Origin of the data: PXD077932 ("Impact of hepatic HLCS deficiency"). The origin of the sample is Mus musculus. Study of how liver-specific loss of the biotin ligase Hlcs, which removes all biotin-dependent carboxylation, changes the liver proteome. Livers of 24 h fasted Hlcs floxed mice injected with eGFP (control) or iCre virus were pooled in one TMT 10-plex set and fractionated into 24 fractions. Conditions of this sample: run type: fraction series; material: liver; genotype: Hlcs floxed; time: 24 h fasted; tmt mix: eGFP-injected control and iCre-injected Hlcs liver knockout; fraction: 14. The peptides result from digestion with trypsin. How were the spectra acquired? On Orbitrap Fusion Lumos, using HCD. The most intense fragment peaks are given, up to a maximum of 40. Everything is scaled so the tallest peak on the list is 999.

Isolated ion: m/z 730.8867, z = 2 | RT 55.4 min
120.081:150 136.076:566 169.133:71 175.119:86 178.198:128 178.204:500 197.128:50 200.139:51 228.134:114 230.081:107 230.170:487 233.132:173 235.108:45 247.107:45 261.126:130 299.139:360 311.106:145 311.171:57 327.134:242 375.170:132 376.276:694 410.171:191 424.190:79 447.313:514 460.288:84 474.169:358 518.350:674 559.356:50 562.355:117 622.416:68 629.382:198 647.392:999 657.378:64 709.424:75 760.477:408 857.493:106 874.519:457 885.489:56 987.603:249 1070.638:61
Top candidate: YYM(+15.99)LNIEAAK(+229.16)
Est. probability: 99%
Molecular formula: C64[13C]4H106N13[15N]O19S | Theoretical neutral mass: 1459.7584 Da | Precursor error: +0.3 ppm | Explained intensity: 81% | Backbone bonds with an ion: 8 of 9 | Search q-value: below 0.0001 | Neutral mass: 1459.759 Da | Residues whose order the peaks leave open: none
Ion assignments: 647.392 is y4; 376.276 is y1; 518.350 is y3; 136.076 is immonium Y; 447.313 is y2; 230.170 is tag ion; 874.519 is y6; 760.477 is y5; 299.139 is a2; 474.169 is b3; 987.603 is y7; 327.134 is b2; 629.382 is y4-H2O; 410.171 is b3-CH4SO; 233.132 is int. M(+15.99)L-CO; 311.106 is int. YM(+15.99); 375.170 is int. M(+15.99)LN; 261.126 is int. M(+15.99)L; 228.134 is int. LN; 857.493 is y6-NH3; 424.190 is int. YM(+15.99)L; 1070.638 is y8-CH4SO; 200.139 is int. LN-CO